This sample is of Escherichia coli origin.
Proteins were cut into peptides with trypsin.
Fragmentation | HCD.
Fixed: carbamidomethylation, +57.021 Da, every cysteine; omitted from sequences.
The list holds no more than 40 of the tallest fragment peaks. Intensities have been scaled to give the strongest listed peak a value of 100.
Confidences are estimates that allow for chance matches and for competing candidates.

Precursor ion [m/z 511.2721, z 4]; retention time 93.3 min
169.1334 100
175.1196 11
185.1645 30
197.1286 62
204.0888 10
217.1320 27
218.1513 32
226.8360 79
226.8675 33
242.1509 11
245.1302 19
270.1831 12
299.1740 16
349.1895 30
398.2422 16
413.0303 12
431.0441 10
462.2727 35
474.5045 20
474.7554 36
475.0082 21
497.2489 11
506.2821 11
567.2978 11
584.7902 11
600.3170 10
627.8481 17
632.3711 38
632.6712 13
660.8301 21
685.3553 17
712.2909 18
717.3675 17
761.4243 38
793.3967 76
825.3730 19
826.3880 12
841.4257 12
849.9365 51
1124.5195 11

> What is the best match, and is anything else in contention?
FPVISEDKDHIEGILMAK
Confidence: very strong

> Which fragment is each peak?
a2 at 217.13 | y2 at 218.15 | b2 at 245.13 | y3 at 349.19 | y4 at 462.27 | y17++++ at 474.50 | y17++++ M+1 at 474.76 | y17++++ M+2 at 475.01 | y9++ at 506.28 | b10++ at 584.79 | y11++ at 627.85 | y6 at 632.37 | y12++ at 685.36 | y7 at 761.42 | y14++ at 793.40 | y15-NH3++ at 841.43 | y15++ at 849.94